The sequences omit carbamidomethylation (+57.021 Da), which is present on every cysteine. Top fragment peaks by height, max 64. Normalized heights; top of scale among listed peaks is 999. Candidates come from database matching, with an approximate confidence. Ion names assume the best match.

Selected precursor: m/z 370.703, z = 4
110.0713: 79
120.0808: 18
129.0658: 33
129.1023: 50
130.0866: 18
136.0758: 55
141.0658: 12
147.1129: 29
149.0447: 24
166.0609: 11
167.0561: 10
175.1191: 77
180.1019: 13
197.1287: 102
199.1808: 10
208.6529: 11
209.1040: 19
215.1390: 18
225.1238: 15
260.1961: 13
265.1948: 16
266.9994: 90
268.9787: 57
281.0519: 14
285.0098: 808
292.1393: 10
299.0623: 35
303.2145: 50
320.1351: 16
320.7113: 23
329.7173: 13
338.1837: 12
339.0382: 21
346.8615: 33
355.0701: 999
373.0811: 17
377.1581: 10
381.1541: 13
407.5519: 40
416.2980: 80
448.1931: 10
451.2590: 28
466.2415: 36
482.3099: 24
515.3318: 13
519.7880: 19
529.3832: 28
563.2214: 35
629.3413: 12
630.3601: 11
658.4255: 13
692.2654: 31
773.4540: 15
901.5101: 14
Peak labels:
y1 +R: 175.1191
y2 +K: 303.2145
y3 +L: 416.2980
y3^2: 208.6529
y4 +L: 529.3832
y4^2: 265.1948
y5 +E: 658.4255
y5^2: 329.7173
y6 +D: 773.4540
y8 +GA: 901.5101
y8^2: 451.2590
y9^2 +H: 519.7880
y9^3: 346.8615
y5-18^2: 320.7113
b2-18: 225.1238
a2: 215.1390
imm. H: 110.0713
Interpretation: ELQAHGADELLKR, confident
Cleavages seen: 8 of 12
Taxon: Oryctolagus cuniculus
Observed mass: 1478.783 Da
Stretches of unproven order: E1-A4, G6-A7

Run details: The sample derives from Oryctolagus cuniculus. Brain-derived extracellular vesicles were isolated from young rabbits with tuberculous meningitis (Mycobacterium tuberculosis infection) and from age-matched uninfected controls. Label-free proteomics compared the EV protein content between infected and uninfected animals, with 5 animals per group. Sample conditions: material: brain-derived extracellular vesicles. The digest was prepared with trypsin. Spectra from Orbitrap Exploris 240.